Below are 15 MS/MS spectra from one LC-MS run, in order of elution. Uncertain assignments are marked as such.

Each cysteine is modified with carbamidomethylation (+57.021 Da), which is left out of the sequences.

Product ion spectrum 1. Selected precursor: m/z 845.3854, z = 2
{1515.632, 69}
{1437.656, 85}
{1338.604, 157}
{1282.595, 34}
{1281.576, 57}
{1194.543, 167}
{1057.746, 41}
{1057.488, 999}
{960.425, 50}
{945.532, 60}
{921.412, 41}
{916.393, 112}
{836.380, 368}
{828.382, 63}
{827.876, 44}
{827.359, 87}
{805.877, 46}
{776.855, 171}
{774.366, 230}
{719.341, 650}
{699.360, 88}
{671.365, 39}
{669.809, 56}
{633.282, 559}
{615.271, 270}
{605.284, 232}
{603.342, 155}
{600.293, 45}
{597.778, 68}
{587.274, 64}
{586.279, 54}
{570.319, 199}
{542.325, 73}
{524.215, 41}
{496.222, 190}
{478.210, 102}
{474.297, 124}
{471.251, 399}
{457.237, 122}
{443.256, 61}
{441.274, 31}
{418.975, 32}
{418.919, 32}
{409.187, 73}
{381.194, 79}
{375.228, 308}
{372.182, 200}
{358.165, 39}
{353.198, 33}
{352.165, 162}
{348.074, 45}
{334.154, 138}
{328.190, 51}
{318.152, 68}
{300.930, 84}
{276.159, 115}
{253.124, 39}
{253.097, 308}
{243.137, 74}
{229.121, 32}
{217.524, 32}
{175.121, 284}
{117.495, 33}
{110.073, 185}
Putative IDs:
1. HDVGSHPDAPNLCDR (99%)
Mass error: +14.0 ppm; Cleavages seen: 9 of 14; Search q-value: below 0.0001; From protein: Isoleucine--tRNA ligase (ileS, A0A7Z8CYC5); Neutral mass: 1688.756 Da; Stretches of unproven order: D8-A9, P10-D14
Fragment matches:
1057.49	y9
719.34	y13^2
633.28	b6
836.38	parent-18^2
253.10	b2
175.12	y1
615.27	b6-18
605.28	a6
774.37	y6
496.22	b5
110.07	imm H
776.86	y14^2
1194.54	y10
352.17	b3
1338.60	y12
334.15	b3-18
478.21	b5-18
827.36	b8-18
381.19	a4
409.19	b4
597.78	y10^2
828.38	y7-17
1281.58	y11
669.81	y12^2
960.43	y8

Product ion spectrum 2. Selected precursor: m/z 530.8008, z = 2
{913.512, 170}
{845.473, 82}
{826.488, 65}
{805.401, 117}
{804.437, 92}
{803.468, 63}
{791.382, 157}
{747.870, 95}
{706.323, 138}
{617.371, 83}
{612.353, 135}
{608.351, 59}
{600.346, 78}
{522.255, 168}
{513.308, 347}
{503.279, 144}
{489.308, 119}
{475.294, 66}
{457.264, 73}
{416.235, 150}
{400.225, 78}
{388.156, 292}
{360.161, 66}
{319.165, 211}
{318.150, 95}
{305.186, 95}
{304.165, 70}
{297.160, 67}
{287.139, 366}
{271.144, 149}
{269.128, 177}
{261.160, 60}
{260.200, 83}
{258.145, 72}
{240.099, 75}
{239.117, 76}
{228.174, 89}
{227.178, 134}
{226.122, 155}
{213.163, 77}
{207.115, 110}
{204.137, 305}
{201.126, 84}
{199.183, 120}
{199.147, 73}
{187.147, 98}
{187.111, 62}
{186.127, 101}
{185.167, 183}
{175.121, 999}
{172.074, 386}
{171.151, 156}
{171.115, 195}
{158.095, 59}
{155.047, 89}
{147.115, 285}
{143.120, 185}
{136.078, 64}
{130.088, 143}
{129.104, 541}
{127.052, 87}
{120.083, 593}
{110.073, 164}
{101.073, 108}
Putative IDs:
1. FSTIHTLNK (99%)
Mass error: +14.8 ppm; Cleavages seen: 6 of 8; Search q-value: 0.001; Neutral mass: 1059.587 Da; Stretches of unproven order: T3-I4, T6-L7
Fragment matches:
120.08	imm F
129.10	y1-18
147.12	y1
913.51	y8
110.07	imm H
130.09	y1-17
612.35	y5
207.12	a2
318.15	b3-18
457.26	y8^2
475.29	y4
826.49	y7
261.16	y2

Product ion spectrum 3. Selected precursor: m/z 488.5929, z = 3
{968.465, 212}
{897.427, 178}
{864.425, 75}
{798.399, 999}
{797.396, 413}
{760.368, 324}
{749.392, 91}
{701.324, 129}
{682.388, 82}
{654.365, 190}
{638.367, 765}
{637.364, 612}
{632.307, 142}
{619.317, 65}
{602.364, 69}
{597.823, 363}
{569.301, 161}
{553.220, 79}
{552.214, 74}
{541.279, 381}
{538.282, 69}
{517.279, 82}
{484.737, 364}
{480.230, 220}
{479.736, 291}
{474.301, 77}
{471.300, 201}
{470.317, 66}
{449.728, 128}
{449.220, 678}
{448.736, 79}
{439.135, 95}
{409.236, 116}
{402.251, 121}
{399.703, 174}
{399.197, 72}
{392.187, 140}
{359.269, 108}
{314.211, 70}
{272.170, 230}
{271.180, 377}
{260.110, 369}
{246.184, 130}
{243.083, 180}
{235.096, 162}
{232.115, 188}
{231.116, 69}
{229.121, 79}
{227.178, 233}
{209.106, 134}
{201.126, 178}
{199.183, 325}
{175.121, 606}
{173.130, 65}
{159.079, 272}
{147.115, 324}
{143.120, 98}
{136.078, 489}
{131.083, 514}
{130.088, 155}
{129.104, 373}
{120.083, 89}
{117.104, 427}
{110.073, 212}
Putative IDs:
1. M(ox)KETIYLGTYTK (90%)
Mass error: +13.0 ppm; Cleavages seen: 4 of 11; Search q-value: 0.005; Neutral mass: 1462.757 Da; Stretches of unproven order: M1-I5, G8-T11
Fragment matches:
136.08	imm Y
147.12	y1
569.30	y5
130.09	y1-17
682.39	y6
619.32	b5

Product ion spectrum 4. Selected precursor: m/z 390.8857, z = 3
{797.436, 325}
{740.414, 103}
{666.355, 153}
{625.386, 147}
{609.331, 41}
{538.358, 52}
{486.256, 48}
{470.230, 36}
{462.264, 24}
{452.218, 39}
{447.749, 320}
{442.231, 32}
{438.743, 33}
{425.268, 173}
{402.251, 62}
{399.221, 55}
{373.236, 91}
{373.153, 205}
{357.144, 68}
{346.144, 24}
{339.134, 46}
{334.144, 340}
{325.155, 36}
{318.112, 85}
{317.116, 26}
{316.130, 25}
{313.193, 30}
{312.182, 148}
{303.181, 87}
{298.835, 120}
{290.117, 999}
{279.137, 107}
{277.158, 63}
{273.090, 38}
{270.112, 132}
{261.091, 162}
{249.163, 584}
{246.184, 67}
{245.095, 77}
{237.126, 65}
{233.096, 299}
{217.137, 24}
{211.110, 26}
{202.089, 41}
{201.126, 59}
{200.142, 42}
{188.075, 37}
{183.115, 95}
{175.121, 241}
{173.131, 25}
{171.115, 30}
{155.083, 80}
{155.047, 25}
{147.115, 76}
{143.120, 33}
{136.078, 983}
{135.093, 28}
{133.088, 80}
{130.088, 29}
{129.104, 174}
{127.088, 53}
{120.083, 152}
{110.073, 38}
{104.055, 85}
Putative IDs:
1. YIPGDSIIHR (99%)
Mass error: +13.6 ppm; Cleavages seen: 8 of 9; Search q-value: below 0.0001; From protein: Energy-coupling factor transporter transmembrane protein EcfT (ecfT, A0A2R7ZTZ0); Neutral mass: 1169.635 Da; Stretches of unproven order: Y1-I2
Fragment matches:
136.08	imm Y
249.16	a2
797.44	y7
447.75	y8^2
175.12	y1
425.27	y3
312.18	y2
625.39	y5
270.11	PGD internal
298.84	y8^3
740.41	y6
183.12	SI-18 internal
155.08	PG internal
357.14	PGDS internal
277.16	b2
201.13	SI internal
399.22	y7^2
127.09	PG-28 internal
538.36	y4
110.07	imm H
470.23	PGDSI internal
438.74	y8-18^2
313.19	y5^2
173.13	SI-28 internal

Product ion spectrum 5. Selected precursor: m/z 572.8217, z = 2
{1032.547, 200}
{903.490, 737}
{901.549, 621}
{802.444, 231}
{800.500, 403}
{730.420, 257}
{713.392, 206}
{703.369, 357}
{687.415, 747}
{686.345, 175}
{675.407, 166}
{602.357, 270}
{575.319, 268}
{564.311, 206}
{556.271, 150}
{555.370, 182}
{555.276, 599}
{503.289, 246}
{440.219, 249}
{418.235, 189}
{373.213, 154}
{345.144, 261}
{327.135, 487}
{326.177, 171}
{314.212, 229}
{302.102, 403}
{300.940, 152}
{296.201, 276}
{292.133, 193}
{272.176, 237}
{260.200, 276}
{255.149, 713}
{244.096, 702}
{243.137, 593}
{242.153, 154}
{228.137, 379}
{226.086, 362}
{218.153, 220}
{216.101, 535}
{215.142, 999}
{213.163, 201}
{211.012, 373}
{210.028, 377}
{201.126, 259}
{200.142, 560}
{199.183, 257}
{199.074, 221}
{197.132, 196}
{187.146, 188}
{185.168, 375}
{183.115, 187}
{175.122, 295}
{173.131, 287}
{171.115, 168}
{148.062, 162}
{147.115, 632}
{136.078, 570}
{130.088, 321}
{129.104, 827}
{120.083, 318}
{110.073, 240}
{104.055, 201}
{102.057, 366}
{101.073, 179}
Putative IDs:
1. NETLIGVEAAK (99%)
Mass error: +13.3 ppm; Cleavages seen: 6 of 10; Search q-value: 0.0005; Neutral mass: 1143.629 Da; Stretches of unproven order: N1-E2, I5-V7, E8-A9
Fragment matches:
129.10	y1-18
687.42	y7
244.10	b2
147.12	y1
901.55	y9
200.14	y2-18
216.10	a2
327.14	b3-18
800.50	y8
102.06	imm E
226.09	b2-18
130.09	y1-17
345.14	b3
201.13	y2-17
440.22	b4-18
218.15	y2
564.31	parent-17^2
418.24	y4

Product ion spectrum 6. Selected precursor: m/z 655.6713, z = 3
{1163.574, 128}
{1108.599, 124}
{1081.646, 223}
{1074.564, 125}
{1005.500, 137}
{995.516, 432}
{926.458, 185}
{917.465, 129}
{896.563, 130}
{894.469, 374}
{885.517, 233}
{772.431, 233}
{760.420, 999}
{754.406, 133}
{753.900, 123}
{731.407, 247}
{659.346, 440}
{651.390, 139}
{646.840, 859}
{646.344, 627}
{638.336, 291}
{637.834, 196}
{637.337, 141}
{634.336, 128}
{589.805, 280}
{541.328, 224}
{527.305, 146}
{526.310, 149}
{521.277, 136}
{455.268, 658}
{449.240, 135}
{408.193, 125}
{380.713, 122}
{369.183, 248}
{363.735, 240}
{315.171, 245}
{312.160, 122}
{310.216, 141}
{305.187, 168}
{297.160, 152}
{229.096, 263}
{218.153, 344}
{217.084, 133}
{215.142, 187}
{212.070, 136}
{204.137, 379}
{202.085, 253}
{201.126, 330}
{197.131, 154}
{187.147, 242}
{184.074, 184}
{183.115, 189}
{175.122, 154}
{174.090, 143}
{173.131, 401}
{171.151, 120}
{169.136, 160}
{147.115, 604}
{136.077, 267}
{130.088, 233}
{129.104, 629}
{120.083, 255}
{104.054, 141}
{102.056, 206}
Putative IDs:
1. LSEETLSMNSIPHHIEK (90%)
Mass error: +12.6 ppm; Cleavages seen: 6 of 16; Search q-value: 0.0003; From protein: Uncharacterized protein (CKN69_08055, A0A2R8A038); Neutral mass: 1963.992 Da; Stretches of unproven order: T5-I11, P12-H13, H14-E16
Fragment matches:
760.42	y6
129.10	y1-18
646.34	y5-17
147.12	y1
173.13	a2
201.13	b2
315.17	NSI internal
130.09	y1-17
102.06	imm E
183.12	b2-18
926.46	y16^2
297.16	NSI-18 internal
526.31	y4
104.05	imm M
754.41	y13^2 13C
753.90	y13^2
312.16	b3-18
380.71	y6^2

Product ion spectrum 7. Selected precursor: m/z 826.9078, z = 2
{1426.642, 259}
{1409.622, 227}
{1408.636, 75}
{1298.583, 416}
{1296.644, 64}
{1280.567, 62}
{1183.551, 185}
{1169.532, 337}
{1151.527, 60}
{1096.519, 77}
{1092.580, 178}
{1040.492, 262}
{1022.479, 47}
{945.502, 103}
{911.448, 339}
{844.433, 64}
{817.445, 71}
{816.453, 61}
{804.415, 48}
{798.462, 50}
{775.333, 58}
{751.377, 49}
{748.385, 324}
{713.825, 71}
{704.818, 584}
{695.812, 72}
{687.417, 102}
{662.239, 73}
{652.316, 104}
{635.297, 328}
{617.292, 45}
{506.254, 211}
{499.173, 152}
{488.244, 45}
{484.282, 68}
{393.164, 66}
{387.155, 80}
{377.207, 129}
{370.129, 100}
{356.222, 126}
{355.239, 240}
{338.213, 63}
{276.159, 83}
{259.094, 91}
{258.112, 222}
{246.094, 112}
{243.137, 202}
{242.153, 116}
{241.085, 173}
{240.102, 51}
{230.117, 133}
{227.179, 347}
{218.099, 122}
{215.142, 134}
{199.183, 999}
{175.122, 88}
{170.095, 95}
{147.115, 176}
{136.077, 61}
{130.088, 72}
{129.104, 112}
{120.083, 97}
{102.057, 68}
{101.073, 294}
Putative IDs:
1. LIQEEEYLEETEK (99%)
Mass error: +11.0 ppm; Cleavages seen: 11 of 12; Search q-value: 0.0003; From protein: DNA translocase stage III sporulation protein (CKN69_08355, A0A7Z8CYU1); Neutral mass: 1651.801 Da; Stretches of unproven order: none
Fragment matches:
199.18	a2
704.82	y11-18^2
1298.58	y10
227.18	b2
911.45	y7
1169.53	y9
635.30	y5
748.39	y6
101.07	imm Q
1040.49	y8
1426.64	y11
355.24	b3
1409.62	y11-17
258.11	QE internal
506.25	y4
243.14	LE internal
147.12	y1
241.09	EE-18 internal
215.14	LE-28 internal
230.12	QE-28 internal
377.21	y3
242.15	IQ internal
129.10	y1-18
259.09	EE internal
276.16	y2
387.16	QEE internal
1408.64	y11-18
130.09	y1-17
713.83	y11^2
484.28	b4
102.06	imm E
338.21	b3-17
1280.57	y10-18
136.08	imm Y
1151.53	y9-18
240.10	QE-18 internal
1022.48	y8-18
617.29	y5-18
488.24	y4-18

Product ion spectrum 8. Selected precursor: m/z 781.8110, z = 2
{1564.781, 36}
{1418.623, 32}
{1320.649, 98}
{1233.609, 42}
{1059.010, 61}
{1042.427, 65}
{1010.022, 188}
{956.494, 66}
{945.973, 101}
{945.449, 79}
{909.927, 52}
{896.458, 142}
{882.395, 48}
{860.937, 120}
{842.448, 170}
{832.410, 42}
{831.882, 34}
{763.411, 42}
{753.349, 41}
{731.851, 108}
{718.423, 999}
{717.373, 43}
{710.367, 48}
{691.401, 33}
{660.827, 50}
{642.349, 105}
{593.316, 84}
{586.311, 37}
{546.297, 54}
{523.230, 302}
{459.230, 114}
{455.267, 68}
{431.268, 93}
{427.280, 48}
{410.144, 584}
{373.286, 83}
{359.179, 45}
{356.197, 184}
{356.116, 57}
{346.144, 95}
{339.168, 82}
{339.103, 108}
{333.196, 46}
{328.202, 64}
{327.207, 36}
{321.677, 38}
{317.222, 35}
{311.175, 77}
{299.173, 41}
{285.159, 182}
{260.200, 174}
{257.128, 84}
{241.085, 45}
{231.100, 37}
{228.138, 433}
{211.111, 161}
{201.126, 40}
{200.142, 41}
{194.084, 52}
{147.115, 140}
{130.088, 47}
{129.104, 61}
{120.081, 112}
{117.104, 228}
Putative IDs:
1. EEDFCECPYWK (90%)
Mass error: +14.1 ppm; Cleavages seen: 6 of 10; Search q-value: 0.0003; Neutral mass: 1561.607 Da; Stretches of unproven order: E1-F4, P8-Y9
Fragment matches:
147.12	y1
120.08	imm F
593.32	y4
1042.43	y7
129.10	y1-18
356.12	b3-18
882.40	y6
130.09	y1-17
333.20	y2
241.09	b2-18
753.35	y5
231.10	a2

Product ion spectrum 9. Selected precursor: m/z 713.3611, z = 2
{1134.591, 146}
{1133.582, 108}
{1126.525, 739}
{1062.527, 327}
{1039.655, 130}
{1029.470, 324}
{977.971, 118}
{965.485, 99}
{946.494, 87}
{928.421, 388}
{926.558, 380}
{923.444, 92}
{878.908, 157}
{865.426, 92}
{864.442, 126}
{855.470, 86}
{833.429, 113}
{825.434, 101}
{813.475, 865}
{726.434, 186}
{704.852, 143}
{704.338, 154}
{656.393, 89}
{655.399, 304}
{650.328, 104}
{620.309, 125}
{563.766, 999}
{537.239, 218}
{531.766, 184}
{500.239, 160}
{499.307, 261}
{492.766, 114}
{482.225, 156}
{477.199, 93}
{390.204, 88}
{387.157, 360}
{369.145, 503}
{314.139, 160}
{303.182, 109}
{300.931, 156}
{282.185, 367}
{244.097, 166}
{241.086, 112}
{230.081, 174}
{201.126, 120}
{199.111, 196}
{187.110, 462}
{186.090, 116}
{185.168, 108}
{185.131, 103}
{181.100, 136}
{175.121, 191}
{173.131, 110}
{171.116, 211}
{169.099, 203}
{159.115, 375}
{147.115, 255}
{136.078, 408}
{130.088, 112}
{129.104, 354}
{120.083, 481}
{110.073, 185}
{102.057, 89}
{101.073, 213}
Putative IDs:
1. VSLPTDYIM(ox)NEK (99%)
Mass error: +15.4 ppm; Cleavages seen: 8 of 11; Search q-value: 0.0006; Neutral mass: 1424.708 Da; Stretches of unproven order: V1-S2, D6-Y7, N10-E11
Fragment matches:
563.77	y9^2
1126.53	y9
187.11	b2
136.08	imm Y
928.42	y7
159.12	a2
282.19	b3-18
129.10	y1-18
1062.53	y9-64
1029.47	y8
147.12	y1
537.24	y4
169.10	b2-18
531.77	y9-64^2
314.14	PTD internal
704.85	parent-17^2
620.31	y10^2
130.09	y1-17
650.33	y5
102.06	imm E
390.20	y3
Probable co-eluting peptide: EEQLISAGVGPGIR, 2+, precursor 713.40. Ions: y1 175.12, b3 387.16, y5 499.31, b4 500.24, y7 655.40, y8 726.43, y9 813.48, y10 926.56

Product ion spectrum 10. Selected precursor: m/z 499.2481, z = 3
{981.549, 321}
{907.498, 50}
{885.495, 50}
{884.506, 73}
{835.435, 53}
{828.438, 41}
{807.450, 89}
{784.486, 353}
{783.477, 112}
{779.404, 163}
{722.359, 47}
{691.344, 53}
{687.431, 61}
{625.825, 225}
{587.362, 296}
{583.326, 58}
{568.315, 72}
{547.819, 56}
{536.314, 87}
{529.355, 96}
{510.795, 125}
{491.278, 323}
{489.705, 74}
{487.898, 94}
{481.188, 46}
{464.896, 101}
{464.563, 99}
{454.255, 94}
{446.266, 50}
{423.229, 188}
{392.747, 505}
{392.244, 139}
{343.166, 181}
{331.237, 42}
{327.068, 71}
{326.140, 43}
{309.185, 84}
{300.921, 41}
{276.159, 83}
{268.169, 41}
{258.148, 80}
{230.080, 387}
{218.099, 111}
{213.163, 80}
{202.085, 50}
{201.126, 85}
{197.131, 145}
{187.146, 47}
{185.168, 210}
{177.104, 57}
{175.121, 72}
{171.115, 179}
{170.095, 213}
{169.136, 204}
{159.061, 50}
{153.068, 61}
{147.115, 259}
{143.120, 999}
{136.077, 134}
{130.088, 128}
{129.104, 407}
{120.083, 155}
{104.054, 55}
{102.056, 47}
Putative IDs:
1. NMDDLKNELFEK (99%)
Mass error: +13.4 ppm; Cleavages seen: 10 of 11; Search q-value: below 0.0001; Neutral mass: 1494.722 Da; Stretches of unproven order: N7-E8
Fragment matches:
129.10	y1-18
147.12	y1
625.83	y10^2
423.23	y3
779.40	y6
120.08	imm F
130.09	y1-17
510.80	y8^2
218.10	a2
454.26	y7^2
536.31	y4
276.16	y2
258.15	y2-18
568.32	y9^2
104.05	imm M
691.34	y11^2
907.50	y7
102.06	imm E

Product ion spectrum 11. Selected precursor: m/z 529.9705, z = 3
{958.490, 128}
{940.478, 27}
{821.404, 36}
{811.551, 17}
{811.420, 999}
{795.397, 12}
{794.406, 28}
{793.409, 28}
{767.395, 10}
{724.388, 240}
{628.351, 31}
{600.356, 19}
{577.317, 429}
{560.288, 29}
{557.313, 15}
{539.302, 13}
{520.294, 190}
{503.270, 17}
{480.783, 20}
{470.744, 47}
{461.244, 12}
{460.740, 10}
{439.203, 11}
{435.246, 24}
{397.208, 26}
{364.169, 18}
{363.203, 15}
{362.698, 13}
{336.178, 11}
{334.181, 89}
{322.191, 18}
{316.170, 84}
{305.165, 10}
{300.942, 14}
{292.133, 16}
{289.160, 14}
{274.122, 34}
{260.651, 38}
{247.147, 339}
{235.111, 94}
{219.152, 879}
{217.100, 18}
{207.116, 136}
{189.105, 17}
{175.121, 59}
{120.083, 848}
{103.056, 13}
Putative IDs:
1. RLAESAPEVIDFIK (60%)
Neutral mass: 1586.890 Da
Fragment matches:
120.08	imm F
628.35	b6
480.78	y8^2
557.31	b5
363.20	b7^2
539.30	b5-18

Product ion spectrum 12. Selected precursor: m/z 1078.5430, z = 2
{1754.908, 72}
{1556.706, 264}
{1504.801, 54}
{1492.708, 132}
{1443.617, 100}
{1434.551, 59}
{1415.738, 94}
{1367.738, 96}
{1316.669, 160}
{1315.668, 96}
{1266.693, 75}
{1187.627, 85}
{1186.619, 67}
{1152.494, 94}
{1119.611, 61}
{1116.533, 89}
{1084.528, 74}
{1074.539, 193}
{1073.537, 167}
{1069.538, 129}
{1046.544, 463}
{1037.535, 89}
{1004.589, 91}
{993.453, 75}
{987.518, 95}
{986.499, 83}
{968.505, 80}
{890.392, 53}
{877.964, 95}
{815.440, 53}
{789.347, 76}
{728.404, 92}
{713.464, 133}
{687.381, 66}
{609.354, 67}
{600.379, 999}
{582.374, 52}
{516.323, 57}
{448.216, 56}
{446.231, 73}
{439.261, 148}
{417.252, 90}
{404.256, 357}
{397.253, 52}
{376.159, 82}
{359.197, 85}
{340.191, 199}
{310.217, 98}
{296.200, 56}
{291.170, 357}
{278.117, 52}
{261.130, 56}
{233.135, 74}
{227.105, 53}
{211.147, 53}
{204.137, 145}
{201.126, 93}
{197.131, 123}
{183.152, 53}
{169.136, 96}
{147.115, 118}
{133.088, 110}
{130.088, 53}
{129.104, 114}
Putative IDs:
1. GYGIM(ox)NHTFDQYLPVLSGK (99%)
Mass error: +14.2 ppm; Cleavages seen: 13 of 18; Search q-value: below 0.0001; From protein: Large ribosomal subunit assembly factor BipA (typA, A0A2R8A0V0); Neutral mass: 2155.071 Da; Stretches of unproven order: G1-Y2, I4-N6, Q11-Y12, P14-V15
Fragment matches:
600.38	y6
1046.54	parent-64^2
291.17	y3
404.26	y4
1556.71	b13
204.14	y2
713.46	y7
1492.71	b13-64
1069.54	parent-18^2
197.13	PV internal
147.12	y1
129.10	y1-18
1443.62	b12
310.22	LPV internal
169.14	PV-28 internal
1367.74	y12
1152.49	b10
201.13	LS internal
1004.59	y9
968.51	y17^2
789.35	b7
1266.69	y11
233.14	IM(ox)-28 internal
1119.61	y10
261.13	IM(ox) internal
1504.80	y13
890.39	b8
130.09	y1-17
211.15	LP internal
183.15	LP-28 internal
397.25	PVLS internal
278.12	b3
582.37	y6-18

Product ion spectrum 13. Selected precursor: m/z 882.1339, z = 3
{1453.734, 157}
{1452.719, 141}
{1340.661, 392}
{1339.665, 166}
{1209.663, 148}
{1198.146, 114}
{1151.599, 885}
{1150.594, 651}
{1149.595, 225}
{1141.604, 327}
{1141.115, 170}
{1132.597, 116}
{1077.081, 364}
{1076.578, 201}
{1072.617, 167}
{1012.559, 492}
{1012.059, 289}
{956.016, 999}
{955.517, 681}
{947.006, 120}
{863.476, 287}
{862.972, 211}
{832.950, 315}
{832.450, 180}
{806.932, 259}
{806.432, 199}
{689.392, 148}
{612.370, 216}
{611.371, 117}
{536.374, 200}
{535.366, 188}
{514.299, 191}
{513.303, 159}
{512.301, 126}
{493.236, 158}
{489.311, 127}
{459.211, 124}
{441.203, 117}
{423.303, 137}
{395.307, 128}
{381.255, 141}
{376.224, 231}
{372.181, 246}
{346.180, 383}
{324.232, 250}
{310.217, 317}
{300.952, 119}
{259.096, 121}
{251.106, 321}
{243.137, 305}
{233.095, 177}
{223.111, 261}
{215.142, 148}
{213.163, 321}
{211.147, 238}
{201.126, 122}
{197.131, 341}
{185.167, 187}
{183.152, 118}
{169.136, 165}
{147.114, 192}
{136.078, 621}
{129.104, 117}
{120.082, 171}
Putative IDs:
1. YSLEELGQLTETAHGQVVAELTQK (99%)
Mass error: +15.4 ppm; Cleavages seen: 13 of 23; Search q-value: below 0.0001; From protein: GTPase HflX (hflX, A0AAW8RAT5); Neutral mass: 2643.380 Da; Stretches of unproven order: Y1-S2, G7-Q8, T10-A13, G15-V18, A19-E20, T22-Q23
Fragment matches:
956.02	y18^2 13C
955.52	y18^2
136.08	imm Y
1012.56	y19^2 13C
346.18	b3-18
1077.08	y20^2 13C
251.11	b2
1012.06	y19^2
863.48	y16^2 13C
223.11	a2
806.93	y15^2 13C
372.18	LEE internal
376.22	y3
862.97	y16^2
1076.58	y20^2
806.43	y15^2
147.11	y1
233.10	b2-18
1141.12	y21^2
1072.62	y10
493.24	b4
689.39	y6
1209.66	y11
489.31	y4
459.21	SLEE internal
947.01	y18-17^2
129.10	y1-18
1132.60	y21-17^2

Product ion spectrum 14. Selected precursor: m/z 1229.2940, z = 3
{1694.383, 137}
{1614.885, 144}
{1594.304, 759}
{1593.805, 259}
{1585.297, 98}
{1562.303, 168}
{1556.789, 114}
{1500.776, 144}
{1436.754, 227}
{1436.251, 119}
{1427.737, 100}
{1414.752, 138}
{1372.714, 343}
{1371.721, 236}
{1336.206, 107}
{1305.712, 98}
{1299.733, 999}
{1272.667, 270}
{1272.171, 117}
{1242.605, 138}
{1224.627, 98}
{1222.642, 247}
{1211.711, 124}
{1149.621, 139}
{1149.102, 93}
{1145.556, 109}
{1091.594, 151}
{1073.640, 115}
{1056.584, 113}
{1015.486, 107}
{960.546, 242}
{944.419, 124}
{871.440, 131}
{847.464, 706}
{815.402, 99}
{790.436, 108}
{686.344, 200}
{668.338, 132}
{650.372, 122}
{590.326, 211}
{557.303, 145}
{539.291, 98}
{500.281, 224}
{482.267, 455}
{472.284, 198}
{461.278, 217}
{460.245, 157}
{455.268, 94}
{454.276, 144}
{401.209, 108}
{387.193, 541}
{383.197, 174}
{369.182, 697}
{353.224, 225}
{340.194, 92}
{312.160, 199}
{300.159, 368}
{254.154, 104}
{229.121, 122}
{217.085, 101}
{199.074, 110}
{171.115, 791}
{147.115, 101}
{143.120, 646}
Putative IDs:
1. AVESLGEEEAQVFDAHLM(ox)VLSDPELIGSIESNIK (99%)
Mass error: +14.1 ppm; Cleavages seen: 23 of 33; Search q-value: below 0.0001; From protein: Phosphoenolpyruvate-protein phosphotransferase (ptsP, A0A5F0N0H4); Neutral mass: 3684.860 Da; Stretches of unproven order: A1-V2, A15-V19, L20-S21, P23-E24, S28-I29, S31-I33
Fragment matches:
1299.73	y12
171.12	b2
1594.30	y29^2 13C
847.46	y8
369.18	b4-18
143.12	a2
387.19	b4
482.27	b5-18
300.16	b3
1272.67	y23^2 13C
1593.81	y29^2
1222.64	y22^2
960.55	y9
1371.72	y25^2
1436.75	y26^2 13C
500.28	b5
461.28	y4
590.33	y5
686.34	b7
472.28	a5
1091.59	y20^2
557.30	b6
1500.78	y27^2
1614.89	y15
1414.75	y13
1242.61	b12
668.34	b7-18
944.42	b9
229.12	VE internal
650.37	y12^2
1436.25	y26^2
1272.17	y23^2
1073.64	y10
1556.79	y28-17^2
199.07	ES-18 internal
790.44	y7
1336.21	y24^2
1015.49	b10
147.12	y1
217.09	ES internal
1427.74	y26-17^2
815.40	b8
1585.30	y29-17^2
539.29	b6-18
1149.10	y21^2
340.19	PEL internal

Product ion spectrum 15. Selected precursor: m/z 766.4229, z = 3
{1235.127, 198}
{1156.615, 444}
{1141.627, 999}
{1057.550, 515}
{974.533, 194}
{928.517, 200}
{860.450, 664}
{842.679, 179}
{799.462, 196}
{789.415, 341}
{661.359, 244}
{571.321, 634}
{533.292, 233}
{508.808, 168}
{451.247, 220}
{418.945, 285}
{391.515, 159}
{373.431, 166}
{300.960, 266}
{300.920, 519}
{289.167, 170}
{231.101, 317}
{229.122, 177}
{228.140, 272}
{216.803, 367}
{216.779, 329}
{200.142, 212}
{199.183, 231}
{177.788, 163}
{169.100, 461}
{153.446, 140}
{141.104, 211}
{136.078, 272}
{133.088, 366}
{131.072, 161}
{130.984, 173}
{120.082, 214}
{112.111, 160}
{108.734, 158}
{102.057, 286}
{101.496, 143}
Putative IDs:
1. KELTDLVEEVPAIAQQLMNR (90%)
Mass error: +16.2 ppm; Cleavages seen: 9 of 19; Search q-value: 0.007; From protein: Threonylcarbamoyl-AMP synthase (CKN69_01320, A0A7Z8D0W4); Neutral mass: 2296.247 Da; Stretches of unproven order: K1-V7, P11-I13, L17-M18, N19-R20
Fragment matches:
1141.63	y10
860.45	y7
571.32	y10^2
1057.55	b9
1156.62	b10
789.42	y6
102.06	imm E
661.36	y5
533.29	y4
928.52	b8
799.46	b7
289.17	y2

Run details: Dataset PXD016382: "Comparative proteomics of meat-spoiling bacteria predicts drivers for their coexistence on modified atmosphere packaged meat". The digesting enzyme was trypsin. Spectra were recorded on Q Exactive HF-X using HCD fragmentation.